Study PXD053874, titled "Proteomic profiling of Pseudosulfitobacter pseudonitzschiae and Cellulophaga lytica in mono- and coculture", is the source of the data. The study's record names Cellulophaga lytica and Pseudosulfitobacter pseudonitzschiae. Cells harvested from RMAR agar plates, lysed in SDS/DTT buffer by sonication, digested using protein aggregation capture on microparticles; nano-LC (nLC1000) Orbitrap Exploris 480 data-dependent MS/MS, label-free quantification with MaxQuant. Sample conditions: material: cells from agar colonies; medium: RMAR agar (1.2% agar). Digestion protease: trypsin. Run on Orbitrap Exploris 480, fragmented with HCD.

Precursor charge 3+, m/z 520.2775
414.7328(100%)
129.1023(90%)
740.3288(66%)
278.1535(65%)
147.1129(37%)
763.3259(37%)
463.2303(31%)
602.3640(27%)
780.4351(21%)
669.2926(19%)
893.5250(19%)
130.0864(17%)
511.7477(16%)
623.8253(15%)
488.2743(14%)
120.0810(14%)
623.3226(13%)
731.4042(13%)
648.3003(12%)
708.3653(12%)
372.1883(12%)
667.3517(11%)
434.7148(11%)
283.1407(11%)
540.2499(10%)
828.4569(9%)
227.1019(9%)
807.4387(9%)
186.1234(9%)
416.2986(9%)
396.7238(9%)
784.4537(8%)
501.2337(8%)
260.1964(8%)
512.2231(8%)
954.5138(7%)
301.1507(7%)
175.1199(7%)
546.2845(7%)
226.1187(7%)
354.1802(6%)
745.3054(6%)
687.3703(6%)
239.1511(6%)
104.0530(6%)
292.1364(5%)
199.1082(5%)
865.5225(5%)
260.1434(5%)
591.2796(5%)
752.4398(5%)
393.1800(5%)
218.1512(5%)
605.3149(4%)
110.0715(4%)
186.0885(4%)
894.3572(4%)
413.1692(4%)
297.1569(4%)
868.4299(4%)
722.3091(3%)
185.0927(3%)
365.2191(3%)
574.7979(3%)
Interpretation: ANKPGHFVNTQFAK
Assignment confidence: secure, 99%
Modifications: none
Source protein: Multifunctional fusion protein (fabZ, F0RCQ3)
Location: 287-300
Order not shown by the fragments: A1-N2, N9-Q11
Fragment annotation: imm(H) = 110.0715, imm(F) = 120.0810, y1-H2O+ = 129.1023, y1-NH3+ = 130.0864, y1+ = 147.1129, b2+ = 186.0885, y2+ = 218.1512, b5-NH3++ = 226.1187, b3-NH3+ = 297.1569, y3+ = 365.2191, y9++ = 546.2845, y10++ = 574.7979, b6+ = 605.3149, y11++ = 623.3226, y11++ M+1 = 623.8253, y12++ = 687.3703, y6+ = 708.3653, y7+ = 807.4387, y8+ = 954.5138